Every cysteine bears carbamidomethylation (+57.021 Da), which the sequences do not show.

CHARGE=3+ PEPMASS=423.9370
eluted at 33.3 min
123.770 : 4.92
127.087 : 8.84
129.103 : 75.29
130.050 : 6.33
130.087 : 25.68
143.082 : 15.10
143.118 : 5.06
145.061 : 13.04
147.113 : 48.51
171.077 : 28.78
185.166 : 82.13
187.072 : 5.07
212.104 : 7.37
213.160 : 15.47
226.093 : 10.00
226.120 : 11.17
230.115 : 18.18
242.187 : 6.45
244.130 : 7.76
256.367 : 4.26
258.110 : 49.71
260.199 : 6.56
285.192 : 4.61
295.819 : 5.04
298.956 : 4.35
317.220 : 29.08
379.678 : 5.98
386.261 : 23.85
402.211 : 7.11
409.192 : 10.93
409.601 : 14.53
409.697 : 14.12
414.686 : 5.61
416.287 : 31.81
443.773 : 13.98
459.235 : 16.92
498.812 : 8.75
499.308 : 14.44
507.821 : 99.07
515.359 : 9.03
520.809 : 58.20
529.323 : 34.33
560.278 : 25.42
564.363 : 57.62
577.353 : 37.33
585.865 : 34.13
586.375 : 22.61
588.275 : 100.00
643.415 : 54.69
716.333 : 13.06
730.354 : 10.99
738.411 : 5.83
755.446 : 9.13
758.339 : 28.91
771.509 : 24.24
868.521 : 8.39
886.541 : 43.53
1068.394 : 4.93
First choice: VIK(carb)DKGAVVGIK (80%) / (carb)-VIKDKGAVVGIK (10%)
Neutral mass: 1268.789 Da
Labelled peaks, taking the likeliest candidate:
129.103 → y1-H2O
130.087 → y1-NH3
147.113 → y1
185.166 → a2
213.160 → b2
242.187 → y2-H2O
244.130 → int(DK)
260.199 → y2
285.192 → int(IK(carb))
317.220 → y3
386.261 → y8^2+
416.287 → y4
443.773 → y9^2+
515.359 → y5
520.809 → y10-NH3^2+
529.323 → y10^2+
577.353 → y11-NH3^2+
585.865 → y11^2+
643.415 → y7
738.411 → b7-NH3
755.446 → b7
771.509 → y8
868.521 → y9-H2O
886.541 → y9

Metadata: Species listed for the study: Anolis carolinensis and Pogona vitticeps. Recorded for this sample: material: back skin. Peptides were generated by digestion with trypsin. Instrument: Orbitrap Exploris 480, HCD.